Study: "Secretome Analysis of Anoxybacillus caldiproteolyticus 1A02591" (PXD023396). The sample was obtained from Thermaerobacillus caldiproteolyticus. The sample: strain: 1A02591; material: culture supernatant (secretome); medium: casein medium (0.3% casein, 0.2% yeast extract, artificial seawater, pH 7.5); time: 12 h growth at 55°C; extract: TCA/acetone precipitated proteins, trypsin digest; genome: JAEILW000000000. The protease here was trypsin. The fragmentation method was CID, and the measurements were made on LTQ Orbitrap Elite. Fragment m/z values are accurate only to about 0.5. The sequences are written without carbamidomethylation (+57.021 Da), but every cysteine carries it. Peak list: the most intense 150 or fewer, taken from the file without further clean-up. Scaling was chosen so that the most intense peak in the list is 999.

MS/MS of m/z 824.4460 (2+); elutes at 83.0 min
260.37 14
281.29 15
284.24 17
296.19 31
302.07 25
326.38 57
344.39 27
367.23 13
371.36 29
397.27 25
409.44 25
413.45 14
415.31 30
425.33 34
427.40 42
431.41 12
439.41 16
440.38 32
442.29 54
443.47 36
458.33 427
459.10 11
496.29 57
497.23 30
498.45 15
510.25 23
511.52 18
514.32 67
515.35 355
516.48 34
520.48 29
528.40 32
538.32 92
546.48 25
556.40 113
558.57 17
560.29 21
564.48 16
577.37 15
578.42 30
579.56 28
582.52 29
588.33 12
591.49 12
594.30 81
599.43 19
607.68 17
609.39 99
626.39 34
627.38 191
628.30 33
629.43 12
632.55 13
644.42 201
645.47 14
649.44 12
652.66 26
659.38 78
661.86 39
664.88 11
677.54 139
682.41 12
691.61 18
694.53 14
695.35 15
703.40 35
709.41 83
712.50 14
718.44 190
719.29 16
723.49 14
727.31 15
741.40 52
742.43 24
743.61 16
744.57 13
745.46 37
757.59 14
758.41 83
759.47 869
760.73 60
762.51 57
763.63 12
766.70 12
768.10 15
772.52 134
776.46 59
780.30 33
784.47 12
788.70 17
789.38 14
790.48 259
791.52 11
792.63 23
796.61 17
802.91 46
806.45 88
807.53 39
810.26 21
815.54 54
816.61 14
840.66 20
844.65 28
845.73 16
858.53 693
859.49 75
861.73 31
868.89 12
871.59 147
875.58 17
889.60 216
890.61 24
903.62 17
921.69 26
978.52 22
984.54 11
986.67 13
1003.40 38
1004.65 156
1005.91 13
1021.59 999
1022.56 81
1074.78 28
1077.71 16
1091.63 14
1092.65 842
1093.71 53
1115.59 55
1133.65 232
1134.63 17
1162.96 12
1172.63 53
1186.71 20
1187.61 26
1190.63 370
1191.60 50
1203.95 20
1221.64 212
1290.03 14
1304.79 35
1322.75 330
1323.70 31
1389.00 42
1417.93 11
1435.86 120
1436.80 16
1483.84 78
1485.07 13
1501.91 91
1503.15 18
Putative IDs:
1) LVITEAYVDEGPTLK (secure)
Formula: C75H122N16O25
Mass error: +0.5 ppm
Bonds covered: 11 of 14
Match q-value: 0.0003
Protein match: Large ribosomal subunit protein uL22 (rplV, A0A7W0C041)
Protein positions: 69-83
Taxon: Thermaerobacillus caldiproteolyticus
Neutral mass: 1646.877 Da
Order taken from the database: L1-V2, P12-L14
Peak assignments: 326.38 = b3 | 409.44 = b4-H2O | 427.40 = b4 | 440.38 = y4-H2O | 458.33 = y4 | 515.35 = y5 | 516.48 = y5 iso1 | 528.40 = a5 | 538.32 = b5-H2O | 556.40 = b5 | 609.39 = b6-H2O | 626.39 = y6-H2O | 627.38 = b6 or y6-NH3 | 644.42 = y6 | 645.47 = y6 iso1 | 661.86 = y12++ | 709.41 = y13-H2O++ | 718.44 = y13++ | 741.40 = y7-H2O | 759.47 = y7 | 762.51 = a7 | 772.52 = b7-H2O | 790.48 = b7 | 791.52 = b7 iso1 | 815.54 = prec-H2O++ | 858.53 = y8 | 859.49 = y8 iso1 | 871.59 = b8-H2O | 889.60 = b8 | 890.61 = b8 iso1 | 1004.65 = b9 | 1021.59 = y9 | 1022.56 = y9 iso1 | 1092.65 = y10 | 1093.71 = y10 iso1 | 1115.59 = b10-H2O | 1133.65 = b10 | 1134.63 = b10 iso1 | 1172.63 = b11-H2O | 1190.63 = b11 | 1191.60 = b11 iso1 | 1221.64 = y11 | 1304.79 = y12-H2O | 1322.75 = y12 | 1323.70 = y12 iso1 | 1435.86 = y13 | 1436.80 = y13 iso1 | 1483.84 = b14-H2O | 1501.91 = b14